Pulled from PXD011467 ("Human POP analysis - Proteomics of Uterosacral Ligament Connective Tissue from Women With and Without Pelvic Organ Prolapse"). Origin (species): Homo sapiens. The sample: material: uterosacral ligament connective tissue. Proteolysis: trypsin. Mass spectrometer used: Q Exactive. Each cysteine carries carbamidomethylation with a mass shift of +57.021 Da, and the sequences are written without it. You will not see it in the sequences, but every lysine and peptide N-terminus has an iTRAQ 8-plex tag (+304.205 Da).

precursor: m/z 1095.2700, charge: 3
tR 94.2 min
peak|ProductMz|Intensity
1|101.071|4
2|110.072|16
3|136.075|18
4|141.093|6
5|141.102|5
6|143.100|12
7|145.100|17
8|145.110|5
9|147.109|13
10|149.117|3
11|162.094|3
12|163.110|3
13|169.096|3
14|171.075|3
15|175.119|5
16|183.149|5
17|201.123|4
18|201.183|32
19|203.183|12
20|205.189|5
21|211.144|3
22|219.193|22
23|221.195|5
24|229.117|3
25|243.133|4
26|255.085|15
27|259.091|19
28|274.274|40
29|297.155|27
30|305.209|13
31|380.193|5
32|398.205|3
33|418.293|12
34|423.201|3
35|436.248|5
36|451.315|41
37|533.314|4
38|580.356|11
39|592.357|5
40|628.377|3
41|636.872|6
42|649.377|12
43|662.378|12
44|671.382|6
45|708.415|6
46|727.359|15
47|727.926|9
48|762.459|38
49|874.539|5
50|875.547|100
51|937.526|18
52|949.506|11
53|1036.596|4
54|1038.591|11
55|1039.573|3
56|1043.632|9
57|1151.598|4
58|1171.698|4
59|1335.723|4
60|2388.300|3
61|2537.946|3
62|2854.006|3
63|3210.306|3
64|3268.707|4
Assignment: SLSGLLPAQTSLEYALLDAVTQQEK, probability 0.98
Mods: only the fixed ones
Molecular formula: C132[13C]14H243N35[15N]2O47
Theoretical neutral mass: 3282.8172 Da
Precursor mass error: -8.8 ppm
Intensity explained: 44%
Cleavages seen: 12 of 24
Protein match: NHL repeat-containing protein 2 (NHLRC2, Q8NBF2)
Protein's organism: Homo sapiens
Neutral mass: 3282.788 Da
Peak annotations:
mz,ion
451.32,y1
580.36,y2
708.42,y3
937.53,y5
1036.60,y6
1335.72,y9
592.36,b3
649.38,b4
762.46,b5
875.55,b6
1043.63,b8
1171.70,b9
297.16,internal-PAQ
101.07,immonium Q
136.08,immonium Y
305.21,whole tag